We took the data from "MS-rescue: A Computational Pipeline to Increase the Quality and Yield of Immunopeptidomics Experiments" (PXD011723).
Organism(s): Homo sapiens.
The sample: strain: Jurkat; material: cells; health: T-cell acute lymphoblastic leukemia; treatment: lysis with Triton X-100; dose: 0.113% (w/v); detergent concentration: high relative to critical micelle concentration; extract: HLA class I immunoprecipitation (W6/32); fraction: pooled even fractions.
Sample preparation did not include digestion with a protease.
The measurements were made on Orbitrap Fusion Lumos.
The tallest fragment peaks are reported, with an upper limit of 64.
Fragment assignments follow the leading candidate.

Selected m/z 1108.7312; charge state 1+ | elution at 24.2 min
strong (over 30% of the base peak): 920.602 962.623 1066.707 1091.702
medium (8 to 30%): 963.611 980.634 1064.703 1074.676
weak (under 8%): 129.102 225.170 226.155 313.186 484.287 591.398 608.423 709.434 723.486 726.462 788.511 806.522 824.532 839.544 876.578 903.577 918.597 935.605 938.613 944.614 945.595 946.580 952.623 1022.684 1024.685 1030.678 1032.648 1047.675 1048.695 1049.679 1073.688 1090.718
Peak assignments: 726.462 -> y6; 839.544 -> y7; 952.623 -> y8; 608.423 -> b5; 806.522 -> b7; 962.623 -> b8; 129.102 -> y1-H2O; 484.287 -> y4-NH3; 709.434 -> y6-NH3; 935.605 -> y8-NH3; 591.398 -> b5-NH3; 788.511 -> b7-H2O; 944.614 -> b8-H2O; 945.595 -> b8-NH3; 1090.718 -> prec-H2O; 1091.702 -> prec-NH3; 226.155 -> int(PK)
Leading candidate: RILPKPTRK, high, 99%
Modified residues: none; Chemical formula: C50H93N17O11; Calculated mass: 1107.7240 Da; Mass error: -0.1 ppm; Protein's organism: Homo sapiens; Order not shown by the fragments: P4-K5, P6-T7